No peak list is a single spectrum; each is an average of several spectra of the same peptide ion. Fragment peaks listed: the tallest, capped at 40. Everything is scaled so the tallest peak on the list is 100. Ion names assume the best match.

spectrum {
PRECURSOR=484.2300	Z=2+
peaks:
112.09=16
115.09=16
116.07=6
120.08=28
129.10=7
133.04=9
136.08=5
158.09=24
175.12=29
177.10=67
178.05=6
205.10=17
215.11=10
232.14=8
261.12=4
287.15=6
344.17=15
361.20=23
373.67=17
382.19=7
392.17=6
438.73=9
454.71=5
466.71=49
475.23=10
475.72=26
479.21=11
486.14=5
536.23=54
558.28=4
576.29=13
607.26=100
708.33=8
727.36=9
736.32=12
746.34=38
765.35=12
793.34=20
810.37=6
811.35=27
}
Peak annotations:
ion	m/z
imm R-NH3	112.09
imm F	120.08
imm C(cam)	133.04
y1-NH3	158.09
y1	175.12
a2	177.10
b2	205.10
y2-NH3	215.11
y2	232.14
b3-NH3	344.17
b3	361.20
y7-NH3^2	373.67
y7^2	382.19
y3	392.17
prec-H2O^2	475.23
prec-NH3^2	475.72
y4	479.21
y5	536.23
b6-H2O	558.28
b6	576.29
y6	607.26
a7	708.33
b7	736.32
y7-NH3	746.34
a8	765.35
b8	793.34
Candidate peptides:
#1 GFRAGSC[+57.0215]GR, probability 99%
Calculated mass: 966.4454 Da; Explained intensity: 79%; Order taken from the database: G1-F2

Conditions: Sample species: Homo sapiens. Fragmentation type: HCD.